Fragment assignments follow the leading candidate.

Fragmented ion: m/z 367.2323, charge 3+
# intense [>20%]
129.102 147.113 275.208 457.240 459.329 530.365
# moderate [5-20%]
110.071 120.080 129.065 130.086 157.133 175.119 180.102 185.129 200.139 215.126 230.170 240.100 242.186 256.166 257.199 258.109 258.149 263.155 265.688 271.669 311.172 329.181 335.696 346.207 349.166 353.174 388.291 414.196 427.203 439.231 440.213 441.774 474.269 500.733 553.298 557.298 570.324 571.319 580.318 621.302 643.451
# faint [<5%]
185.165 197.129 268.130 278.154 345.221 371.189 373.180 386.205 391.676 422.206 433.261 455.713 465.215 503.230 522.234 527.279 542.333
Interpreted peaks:
ion	m/z
y(1)-H2O	129.102
y(4)	459.329
y(5)	530.365
y(2)	275.208
b(4)	457.240
y(1)	147.113
y(3)	388.291
int. LK	242.186
b(4)-NH3	440.213
b(2)	200.139
b(5)	570.324
y(1)-NH3	130.086
int. EQ-H2O	240.100
b(3)-H2O	311.172
int. EQ	258.109
y(6)	643.451
y(4)^2	230.170
int. LAA	256.166
b(5)-NH3	553.298
int. LA-CO	157.133
y(5)^2	265.688
b(4)-H2O	439.231
y(2)-H2O	257.199
y(8)-H2O^2	441.774
b(3)	329.181
int. LA	185.129
int. KEQ	386.205
int. EQL	371.189
a(5)	542.333
Candidate sequences:
1. AKEQLAALKK [99%]
Modifications: none; Theoretical neutral mass: 1098.6761 Da; Mass error: -0.9 ppm; Intensity explained: 65%; Cleavages seen: 8 of 9; Order not fixed by the main ion series: A1-K2

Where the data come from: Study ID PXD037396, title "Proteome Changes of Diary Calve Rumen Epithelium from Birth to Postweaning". Sample species: Bos taurus. Conditions of this sample: strain: Holstein; material: rumen epithelium. The proteins underwent trypsin digestion. Mass spectrometer: Q Exactive HF. Fragmentation method: HCD.